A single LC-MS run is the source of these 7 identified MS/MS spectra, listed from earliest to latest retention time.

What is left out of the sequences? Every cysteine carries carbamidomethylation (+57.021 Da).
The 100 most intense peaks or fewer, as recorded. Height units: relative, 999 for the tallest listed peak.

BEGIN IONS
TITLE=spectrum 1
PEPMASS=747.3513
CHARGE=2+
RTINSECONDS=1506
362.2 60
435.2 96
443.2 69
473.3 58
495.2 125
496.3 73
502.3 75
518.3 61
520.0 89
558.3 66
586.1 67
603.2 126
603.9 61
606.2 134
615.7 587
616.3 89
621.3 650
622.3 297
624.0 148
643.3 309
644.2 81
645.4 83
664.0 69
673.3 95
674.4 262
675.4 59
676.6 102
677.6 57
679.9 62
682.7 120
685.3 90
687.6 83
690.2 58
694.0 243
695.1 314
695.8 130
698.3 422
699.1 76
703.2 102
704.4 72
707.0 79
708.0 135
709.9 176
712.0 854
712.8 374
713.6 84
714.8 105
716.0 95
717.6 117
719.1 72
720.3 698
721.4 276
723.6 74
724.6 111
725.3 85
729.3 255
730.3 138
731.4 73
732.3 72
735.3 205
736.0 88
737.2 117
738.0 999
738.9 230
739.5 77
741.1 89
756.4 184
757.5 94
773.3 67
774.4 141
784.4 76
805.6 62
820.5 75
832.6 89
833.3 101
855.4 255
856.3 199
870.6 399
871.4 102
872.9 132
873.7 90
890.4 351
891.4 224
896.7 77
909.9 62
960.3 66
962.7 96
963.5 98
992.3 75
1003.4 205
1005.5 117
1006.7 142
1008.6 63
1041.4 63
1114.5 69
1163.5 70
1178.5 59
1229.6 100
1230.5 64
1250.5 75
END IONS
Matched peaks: 738.0 (precursor-H2O 2+) | 720.3 (y8) | 621.3 (y7) | 890.4 (y10) | 643.3 (b6-H2O) | 622.3 (y7 M+1) | 721.4 (y8 M+1) | 855.4 (b8-H2O) | 891.4 (y10 M+1) | 1003.4 (y11) | 756.4 (b7-H2O) | 774.4 (b7) | 833.3 (y9) | 435.2 (y5) | 757.5 (b7-H2O M+1) | 502.3 (y11 2+) | 1250.5 (y13) | 1163.5 (y12) | 586.1 (b5-H2O) | 1041.4 (b10-H2O) | 473.3 (b4-H2O)
Ranked matches: {"ENSCLGIVGESGSGK": "99%"}
Matched intensity: 34% | Order not fixed by the main ion series: E1-N2, G9-E10, S11-K15

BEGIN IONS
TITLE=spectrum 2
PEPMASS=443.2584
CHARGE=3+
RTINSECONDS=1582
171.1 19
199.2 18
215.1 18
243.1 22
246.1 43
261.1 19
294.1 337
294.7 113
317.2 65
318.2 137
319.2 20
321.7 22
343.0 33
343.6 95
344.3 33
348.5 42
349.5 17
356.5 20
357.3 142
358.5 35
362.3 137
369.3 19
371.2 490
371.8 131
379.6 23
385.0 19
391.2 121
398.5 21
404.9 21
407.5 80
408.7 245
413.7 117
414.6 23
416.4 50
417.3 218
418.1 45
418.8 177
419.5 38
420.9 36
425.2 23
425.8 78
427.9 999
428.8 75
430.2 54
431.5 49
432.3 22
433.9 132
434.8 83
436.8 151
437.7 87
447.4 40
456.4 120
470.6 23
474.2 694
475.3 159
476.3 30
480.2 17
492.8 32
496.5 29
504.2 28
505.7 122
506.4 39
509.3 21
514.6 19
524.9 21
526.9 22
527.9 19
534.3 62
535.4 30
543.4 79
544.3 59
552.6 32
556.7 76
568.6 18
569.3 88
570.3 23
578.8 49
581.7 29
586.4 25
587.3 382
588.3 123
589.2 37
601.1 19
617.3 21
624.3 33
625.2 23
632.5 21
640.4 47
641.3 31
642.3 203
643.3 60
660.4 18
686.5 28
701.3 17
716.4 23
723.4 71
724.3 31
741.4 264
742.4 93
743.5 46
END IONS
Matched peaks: 427.9 (b8 2+) | 474.2 (y6) | 371.2 (b7 2+) | 587.3 (y7) | 294.1 (y7 2+) | 741.4 (b7) | 417.3 (y5) | 642.3 (b6) | 418.8 (b8-H2O 2+) | 475.3 (y6 M+1) | 362.3 (b7-H2O 2+) | 318.2 (y4) | 588.3 (y7 M+1) | 505.7 (b10 2+) | 456.4 (b9 2+) | 343.6 (y8 2+) | 742.4 (b7 M+1) | 643.3 (b6 M+1) | 624.3 (b6-H2O) | 686.5 (y8)
Ranked matches: {"EKGIDVVIGVGGGK": "99%"}
Matched intensity: 57% | Order not fixed by the main ion series: E1-V6, G11-K14

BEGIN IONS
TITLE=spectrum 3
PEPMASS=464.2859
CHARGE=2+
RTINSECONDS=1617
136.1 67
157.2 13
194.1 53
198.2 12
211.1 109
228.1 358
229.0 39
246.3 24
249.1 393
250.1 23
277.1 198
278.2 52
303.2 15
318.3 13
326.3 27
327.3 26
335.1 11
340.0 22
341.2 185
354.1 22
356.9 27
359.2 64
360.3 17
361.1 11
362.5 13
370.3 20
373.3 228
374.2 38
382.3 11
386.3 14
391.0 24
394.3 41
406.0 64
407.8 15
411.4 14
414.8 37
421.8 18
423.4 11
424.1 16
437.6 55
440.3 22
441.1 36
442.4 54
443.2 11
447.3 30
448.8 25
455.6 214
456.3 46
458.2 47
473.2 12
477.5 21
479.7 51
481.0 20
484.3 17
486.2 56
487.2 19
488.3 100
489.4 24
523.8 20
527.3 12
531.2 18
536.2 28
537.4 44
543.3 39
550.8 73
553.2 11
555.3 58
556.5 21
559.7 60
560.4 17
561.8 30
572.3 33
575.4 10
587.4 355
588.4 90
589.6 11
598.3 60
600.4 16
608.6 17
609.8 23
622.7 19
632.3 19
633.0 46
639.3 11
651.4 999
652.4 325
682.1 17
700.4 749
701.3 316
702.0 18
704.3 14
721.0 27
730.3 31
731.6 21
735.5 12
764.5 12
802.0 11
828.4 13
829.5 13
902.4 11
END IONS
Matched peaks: 700.4 (y6) | 228.1 (b2) | 587.4 (y5) | 701.3 (y6 M+1) | 373.3 (y3) | 455.6 (precursor-H2O 2+) | 341.2 (b3) | 211.1 (b2-NH3) | 588.4 (y5 M+1) | 555.3 (b5) | 442.4 (b4) | 374.2 (y3 M+1) | 414.8 (y7 2+) | 556.5 (b5 M+1) | 443.2 (b4 M+1)
Ranked matches: {"VQLTLPTR": "99%"}
Matched intensity: 41% | Order not fixed by the main ion series: P6-R8

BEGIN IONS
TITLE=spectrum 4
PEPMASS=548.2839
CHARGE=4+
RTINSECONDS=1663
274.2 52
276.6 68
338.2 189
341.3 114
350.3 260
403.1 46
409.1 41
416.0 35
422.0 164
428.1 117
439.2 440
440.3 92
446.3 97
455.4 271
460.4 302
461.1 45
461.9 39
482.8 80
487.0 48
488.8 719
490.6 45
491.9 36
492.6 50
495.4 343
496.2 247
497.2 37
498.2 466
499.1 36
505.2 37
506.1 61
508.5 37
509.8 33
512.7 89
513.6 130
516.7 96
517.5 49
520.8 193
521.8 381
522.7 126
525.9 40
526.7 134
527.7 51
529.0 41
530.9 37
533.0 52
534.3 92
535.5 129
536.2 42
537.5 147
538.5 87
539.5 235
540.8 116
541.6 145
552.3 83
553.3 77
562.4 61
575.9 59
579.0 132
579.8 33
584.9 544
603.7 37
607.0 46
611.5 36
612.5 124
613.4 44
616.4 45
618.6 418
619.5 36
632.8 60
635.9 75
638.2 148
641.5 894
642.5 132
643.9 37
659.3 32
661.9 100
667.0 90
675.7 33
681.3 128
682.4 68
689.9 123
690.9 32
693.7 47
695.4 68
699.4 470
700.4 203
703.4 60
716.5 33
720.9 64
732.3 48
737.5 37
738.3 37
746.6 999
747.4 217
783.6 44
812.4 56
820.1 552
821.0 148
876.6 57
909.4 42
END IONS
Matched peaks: 746.6 (b14 2+) | 641.5 (b12 2+) | 820.1 (b15 2+) | 584.9 (b16 3+) | 699.4 (y5) | 498.2 (b14 3+) | 439.2 (y3) | 618.6 (b17 3+) | 460.4 (b13 3+ or b4-H2O) | 455.4 (y7 2+) | 350.3 (y5 2+) | 700.4 (y5 M+1) | 338.2 (y2) | 689.9 (b13 2+) | 428.1 (b12 3+) | 440.3 (y3 M+1) | 534.3 (y9 2+ or y4-H2O) | 552.3 (y4) | 812.4 (y6) | 909.4 (y7)
Ranked matches: {"IKHVDACNANTGPIFLTYR": "99%"}
Matched intensity: 47% | Order not fixed by the main ion series: I1-G12, Y18-R19

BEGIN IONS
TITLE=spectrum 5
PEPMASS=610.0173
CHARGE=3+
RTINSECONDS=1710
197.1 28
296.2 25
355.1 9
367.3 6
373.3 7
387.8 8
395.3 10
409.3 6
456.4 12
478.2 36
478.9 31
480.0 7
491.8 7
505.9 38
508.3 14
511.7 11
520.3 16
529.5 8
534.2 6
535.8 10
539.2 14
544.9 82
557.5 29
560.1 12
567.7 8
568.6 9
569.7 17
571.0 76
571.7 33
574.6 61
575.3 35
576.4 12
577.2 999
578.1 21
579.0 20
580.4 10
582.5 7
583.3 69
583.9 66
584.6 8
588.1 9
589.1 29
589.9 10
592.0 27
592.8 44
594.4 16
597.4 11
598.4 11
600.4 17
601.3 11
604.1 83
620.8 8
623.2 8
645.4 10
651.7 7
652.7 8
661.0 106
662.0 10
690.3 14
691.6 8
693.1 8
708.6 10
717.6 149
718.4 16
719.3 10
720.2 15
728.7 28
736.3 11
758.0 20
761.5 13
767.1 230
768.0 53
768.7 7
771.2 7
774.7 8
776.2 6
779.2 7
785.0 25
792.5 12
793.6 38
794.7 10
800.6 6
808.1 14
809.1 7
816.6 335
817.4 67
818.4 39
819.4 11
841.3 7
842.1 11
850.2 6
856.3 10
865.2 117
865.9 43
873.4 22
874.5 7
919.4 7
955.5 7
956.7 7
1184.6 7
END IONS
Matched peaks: 577.2 (y16 3+) | 816.6 (y15 2+) | 767.1 (y14 2+) | 717.6 (y13 2+) | 865.2 (y16 2+) | 661.0 (y12 2+) | 604.1 (precursor-H2O 3+) | 544.9 (y15 3+) | 583.3 (y11-H2O 2+) | 478.2 (y9 2+) | 197.1 (b2) | 728.7 (b14 2+) | 296.2 (b3) | 785.0 (b15 2+) | 873.4 (b8) | 874.5 (b8 M+1)
Ranked matches: {"VPVVLHLDHGATSELIK": "99%"}
Matched intensity: 63% | Order not fixed by the main ion series: H6-D8, H9-E14, I16-K17

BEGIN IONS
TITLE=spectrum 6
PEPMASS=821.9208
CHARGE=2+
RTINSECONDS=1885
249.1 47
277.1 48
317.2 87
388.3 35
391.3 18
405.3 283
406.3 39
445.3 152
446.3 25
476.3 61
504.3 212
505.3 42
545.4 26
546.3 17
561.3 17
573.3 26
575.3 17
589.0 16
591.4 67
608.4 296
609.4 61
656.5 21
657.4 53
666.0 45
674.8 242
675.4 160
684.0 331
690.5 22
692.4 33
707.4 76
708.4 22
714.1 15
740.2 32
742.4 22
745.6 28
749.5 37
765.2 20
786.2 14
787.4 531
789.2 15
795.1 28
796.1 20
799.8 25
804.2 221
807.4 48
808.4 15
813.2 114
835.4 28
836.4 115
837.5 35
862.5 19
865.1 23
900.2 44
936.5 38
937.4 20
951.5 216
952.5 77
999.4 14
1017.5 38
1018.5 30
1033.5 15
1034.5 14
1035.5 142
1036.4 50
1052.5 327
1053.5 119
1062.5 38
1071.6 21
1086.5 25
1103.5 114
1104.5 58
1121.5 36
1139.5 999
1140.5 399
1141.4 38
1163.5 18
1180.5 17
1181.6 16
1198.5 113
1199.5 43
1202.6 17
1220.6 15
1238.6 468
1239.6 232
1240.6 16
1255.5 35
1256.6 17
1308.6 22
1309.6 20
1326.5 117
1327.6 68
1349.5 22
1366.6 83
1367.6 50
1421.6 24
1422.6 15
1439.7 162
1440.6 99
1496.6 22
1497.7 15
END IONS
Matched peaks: 1139.5 (y11) | 1238.6 (y12) | 1140.5 (y11 M+1) | 684.0 (y13 2+) | 1052.5 (y10) | 608.4 (y6) | 405.3 (b3) | 674.8 (y13-H2O 2+) | 1239.6 (y12 M+1) | 951.5 (y9) | 504.3 (b4) | 1439.7 (b13) | 445.3 (y5) | 1035.5 (b9) | 1053.5 (y10 M+1) | 1326.5 (b12) | 836.4 (y8) | 813.2 (precursor-H2O 2+) | 1198.5 (b10) | 1440.6 (b13 M+1) | 317.2 (y3) | 1366.6 (y13) | 952.5 (y9 M+1) | 707.4 (y7) | 1327.6 (b12 M+1) | 609.4 (y6 M+1) | 1367.6 (y13 M+1) | 1036.4 (b9 M+1) | 807.4 (b7) | 277.1 (b2) | 249.1 (a2) | 1199.5 (b10 M+1) | 505.3 (b4 M+1) | 406.3 (b3 M+1) | 1017.5 (b9-H2O) | 936.5 (b8) | 1121.5 (y11-H2O) | 388.3 (y4) | 837.5 (y8 M+1) | 1255.5 (b11) | 692.4 (b6) | 573.3 (b5-H2O) | 446.3 (y5 M+1) | 1421.6 (b13-H2O) | 690.5 (y7-NH3) | 1308.6 (b12-H2O) | 1496.6 (b14) | 708.4 (y7 M+1) | 937.4 (b8 M+1) | 1180.5 (b10-H2O) | 1256.6 (b11 M+1) | 1497.7 (b14 M+1) | 808.4 (b7 M+1)
Ranked matches: {"YLQVSTDEVYGALGK": "99%"}
Matched intensity: 75% | Order not fixed by the main ion series: Y1-L2

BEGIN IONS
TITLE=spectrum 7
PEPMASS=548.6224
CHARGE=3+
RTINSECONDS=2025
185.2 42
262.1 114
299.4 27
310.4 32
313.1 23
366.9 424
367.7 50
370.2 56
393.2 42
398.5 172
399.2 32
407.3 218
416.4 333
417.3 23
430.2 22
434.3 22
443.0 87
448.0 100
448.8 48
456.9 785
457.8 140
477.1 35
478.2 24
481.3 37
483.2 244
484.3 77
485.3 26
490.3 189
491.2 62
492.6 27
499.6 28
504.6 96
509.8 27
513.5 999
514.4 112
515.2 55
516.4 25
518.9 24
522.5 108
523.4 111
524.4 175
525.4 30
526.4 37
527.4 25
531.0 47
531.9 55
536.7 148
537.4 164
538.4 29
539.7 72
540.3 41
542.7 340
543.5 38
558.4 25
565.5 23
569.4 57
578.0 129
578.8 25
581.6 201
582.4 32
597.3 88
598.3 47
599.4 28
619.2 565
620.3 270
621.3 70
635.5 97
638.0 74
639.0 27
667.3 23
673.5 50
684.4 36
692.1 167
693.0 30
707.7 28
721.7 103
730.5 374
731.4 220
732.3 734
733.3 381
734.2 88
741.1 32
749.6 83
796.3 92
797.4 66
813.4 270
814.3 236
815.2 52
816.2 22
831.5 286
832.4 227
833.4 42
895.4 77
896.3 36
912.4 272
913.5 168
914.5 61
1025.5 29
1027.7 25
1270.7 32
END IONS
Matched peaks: 513.5 (b10 2+) | 456.9 (b9 2+) | 732.3 (y6) | 619.2 (y5) | 366.9 (y6 2+) | 733.3 (y6 M+1) | 730.5 (y13 2+) | 542.7 (precursor-H2O 3+) | 416.4 (y7 2+) | 831.5 (y7) | 912.4 (b9) | 813.4 (b8) | 620.3 (y5 M+1) | 483.2 (b5) | 407.3 (b8 2+ or y7-H2O 2+) | 581.6 (y10 2+) | 490.3 (y4) | 524.4 (y9 2+) | 913.5 (b9 M+1) | 692.1 (b13 2+) | 578.0 (b11 2+) | 262.1 (y2) | 635.5 (b12 2+) | 796.3 (b8-NH3) | 597.3 (b6) | 749.6 (b14 2+) | 484.3 (b5 M+1) | 895.4 (b9-NH3) | 491.2 (y4 M+1) | 370.2 (b4) | 185.2 (b2) | 684.4 (b7) | 896.3 (b9-NH3 M+1) | 1025.5 (b10) | 667.3 (b7-NH3)
Ranked matches: {"ALNALNSEVLEDLDK": "99%"}
Matched intensity: 68% | Order not fixed by the main ion series: A1-L2, N3-A4

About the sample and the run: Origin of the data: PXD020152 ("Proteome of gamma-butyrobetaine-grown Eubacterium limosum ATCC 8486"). Sample organism: Eubacterium limosum. Sample conditions: strain: ATCC 8486; genome: CP019962.1; material: cells; treatment: gamma-butyrobetaine as growth substrate; dose: 50 mM; medium: defined anaerobic low salt medium. Digestion enzyme: trypsin. MS/MS acquired on Orbitrap Fusion. MS2 resolution: low (0.5 m/z tolerance).